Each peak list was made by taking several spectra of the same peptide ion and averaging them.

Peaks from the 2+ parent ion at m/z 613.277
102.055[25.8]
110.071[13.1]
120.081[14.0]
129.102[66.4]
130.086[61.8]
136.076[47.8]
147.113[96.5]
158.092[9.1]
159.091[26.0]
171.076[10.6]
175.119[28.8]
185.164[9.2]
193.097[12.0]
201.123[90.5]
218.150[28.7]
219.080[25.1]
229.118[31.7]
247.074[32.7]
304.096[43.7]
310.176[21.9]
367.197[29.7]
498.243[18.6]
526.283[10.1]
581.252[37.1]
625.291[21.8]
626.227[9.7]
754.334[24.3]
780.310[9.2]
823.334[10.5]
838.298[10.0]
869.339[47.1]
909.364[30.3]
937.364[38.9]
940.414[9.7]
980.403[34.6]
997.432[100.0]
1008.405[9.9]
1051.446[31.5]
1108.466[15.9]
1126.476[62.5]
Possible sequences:
  VEGWENAEAAK plus a sodium ion in place of a proton (+21.982 Da), site not determined (almost certain, 99%)
From protein: Inorganic pyrophosphatase (ppa, P0A7A9)
Ion assignments: 147.113 = y1+, 218.150 = y2+, 754.334 = y7+, 940.414 = y8+, 997.432 = y9+, 1126.476 = y10+, 229.118 = b2+, 937.364 = b8+, 1008.405 = b9+, 129.102 = y1-H2O+, 130.086 = y1-NH3+, 980.403 = y9-NH3+, 1108.466 = y10-H2O+, 201.123 = a2+, 909.364 = a8+, 102.055 = E immonium, 159.091 = W immonium

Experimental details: Organism(s): Escherichia coli. Fragmented by HCD.